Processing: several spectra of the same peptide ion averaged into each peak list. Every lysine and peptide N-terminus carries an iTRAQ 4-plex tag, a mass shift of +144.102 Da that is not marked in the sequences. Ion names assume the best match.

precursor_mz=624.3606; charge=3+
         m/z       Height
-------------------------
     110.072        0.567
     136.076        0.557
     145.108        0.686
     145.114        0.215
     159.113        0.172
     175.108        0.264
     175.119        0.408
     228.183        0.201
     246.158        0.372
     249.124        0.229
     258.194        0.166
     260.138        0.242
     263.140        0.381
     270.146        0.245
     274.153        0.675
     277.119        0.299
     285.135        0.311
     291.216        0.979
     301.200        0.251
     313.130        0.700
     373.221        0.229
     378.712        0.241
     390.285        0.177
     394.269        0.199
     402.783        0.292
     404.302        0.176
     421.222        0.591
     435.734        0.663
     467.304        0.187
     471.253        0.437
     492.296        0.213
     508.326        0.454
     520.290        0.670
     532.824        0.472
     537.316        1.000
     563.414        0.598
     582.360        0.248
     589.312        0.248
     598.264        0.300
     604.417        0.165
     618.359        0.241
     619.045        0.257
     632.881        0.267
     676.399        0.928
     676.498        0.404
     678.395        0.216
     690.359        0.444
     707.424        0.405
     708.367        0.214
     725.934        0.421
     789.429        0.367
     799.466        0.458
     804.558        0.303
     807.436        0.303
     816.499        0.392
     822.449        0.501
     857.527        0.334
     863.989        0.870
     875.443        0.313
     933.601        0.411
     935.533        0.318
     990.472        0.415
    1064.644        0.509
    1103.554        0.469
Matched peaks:
whole tag: 145.11
a1: 246.16
b1: 274.15
y1: 291.22
y4-NH3 2+: 394.27
y4 2+: 402.78
b2: 421.22
y5 2+: 467.30
a3: 492.30
b3: 520.29
y6 2+: 532.82
y2: 563.41
y7 2+: 582.36
b4-H2O: 589.31
p-H2O 3+: 618.36
y8 2+: 632.88
y9 2+: 676.40
y3: 676.50
b5-H2O: 690.36
b5: 708.37
y10 2+: 725.93
b6-H2O: 789.43
y11 2+: 799.47
y4: 804.56
b6: 807.44
y5: 933.60
y6: 1064.64
Assignment: EFVSTVMEQLKK
Reliability: 0.99
Close rivals: none
Chemical formula: C76[13C]9H143N18[15N]3O23S; Monoisotopic mass: 1870.0599 Da; Backbone bonds with an ion: 11 of 11

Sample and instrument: Organism of origin: Plasmodium falciparum. The experiment used HCD for fragmentation.